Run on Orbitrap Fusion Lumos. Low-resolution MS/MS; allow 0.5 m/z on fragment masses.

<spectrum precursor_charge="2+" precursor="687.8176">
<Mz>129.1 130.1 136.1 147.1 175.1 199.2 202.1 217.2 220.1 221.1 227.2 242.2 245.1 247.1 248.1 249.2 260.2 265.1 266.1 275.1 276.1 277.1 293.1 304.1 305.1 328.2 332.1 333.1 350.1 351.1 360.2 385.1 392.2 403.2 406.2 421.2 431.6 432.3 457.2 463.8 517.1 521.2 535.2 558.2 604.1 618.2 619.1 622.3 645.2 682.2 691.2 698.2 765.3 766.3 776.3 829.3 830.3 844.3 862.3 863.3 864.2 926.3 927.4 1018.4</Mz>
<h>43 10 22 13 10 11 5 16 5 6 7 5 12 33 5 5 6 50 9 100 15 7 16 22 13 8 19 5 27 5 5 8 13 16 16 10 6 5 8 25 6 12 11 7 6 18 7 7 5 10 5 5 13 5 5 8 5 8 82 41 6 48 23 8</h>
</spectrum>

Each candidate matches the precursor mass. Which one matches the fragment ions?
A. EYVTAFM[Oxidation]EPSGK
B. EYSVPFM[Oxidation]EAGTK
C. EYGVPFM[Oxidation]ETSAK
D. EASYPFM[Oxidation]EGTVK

The answer is C, EYGVPFM[Oxidation]ETSAK. A count of matched b and y ions gives 6 for A, 4 for B, 10 for C and 1 for D.

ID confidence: 99%
Fragment assignments: y1 (147.1) | y3 (305.1) | y4 (406.2) | y5 (535.2) | y6 (682.2) | y7 (829.3) | y8 (926.3) | y8^2+ (463.8) | b2 (293.1) | b3 (350.1) | y1-H2O (129.1) | y5-H2O (517.1) | b2-H2O (275.1) | b3-H2O (332.1) | a2 (265.1) | a4 (421.2) | immonium Y (136.1) | b3 isotope (351.1) | y7 isotope (830.3) | y8 isotope (927.4)